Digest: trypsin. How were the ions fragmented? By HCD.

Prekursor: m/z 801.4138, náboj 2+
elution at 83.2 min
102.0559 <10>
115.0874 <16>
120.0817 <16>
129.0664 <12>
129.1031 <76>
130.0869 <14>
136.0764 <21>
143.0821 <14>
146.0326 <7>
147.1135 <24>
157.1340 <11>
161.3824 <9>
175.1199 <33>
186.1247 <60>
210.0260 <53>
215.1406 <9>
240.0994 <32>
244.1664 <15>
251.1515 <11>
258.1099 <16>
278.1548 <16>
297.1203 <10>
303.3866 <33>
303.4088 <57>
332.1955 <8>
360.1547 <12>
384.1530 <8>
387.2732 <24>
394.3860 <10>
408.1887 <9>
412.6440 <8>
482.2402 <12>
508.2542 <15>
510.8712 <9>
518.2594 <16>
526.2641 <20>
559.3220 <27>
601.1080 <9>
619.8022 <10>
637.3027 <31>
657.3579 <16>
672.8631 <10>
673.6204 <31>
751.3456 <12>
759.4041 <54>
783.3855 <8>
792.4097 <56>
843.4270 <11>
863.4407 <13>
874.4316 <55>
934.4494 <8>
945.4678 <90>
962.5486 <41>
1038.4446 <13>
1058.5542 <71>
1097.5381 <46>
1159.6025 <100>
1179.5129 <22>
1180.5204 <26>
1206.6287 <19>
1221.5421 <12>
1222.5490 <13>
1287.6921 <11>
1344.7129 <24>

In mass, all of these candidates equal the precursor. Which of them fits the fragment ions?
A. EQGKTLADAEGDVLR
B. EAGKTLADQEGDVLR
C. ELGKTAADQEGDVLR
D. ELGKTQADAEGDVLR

EQGKTLADAEGDVLR, listed as A.

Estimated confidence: 0.99
Fragment assignments:
102.0559  a1
175.1199  y1
186.1247  internal-GK
215.1406  internal-TL
240.0994  b2-18
258.1099  b2
297.1203  b3-18
387.2732  y3
526.2641  b5-18
559.3220  y5
657.3579  b6
672.8631  y13^2
759.4041  y7
792.4097  precursor-18^2
843.4270  b8
874.4316  y8
945.4678  y9
1058.5542  y10
1159.6025  y11
1287.6921  y12
1344.7129  y13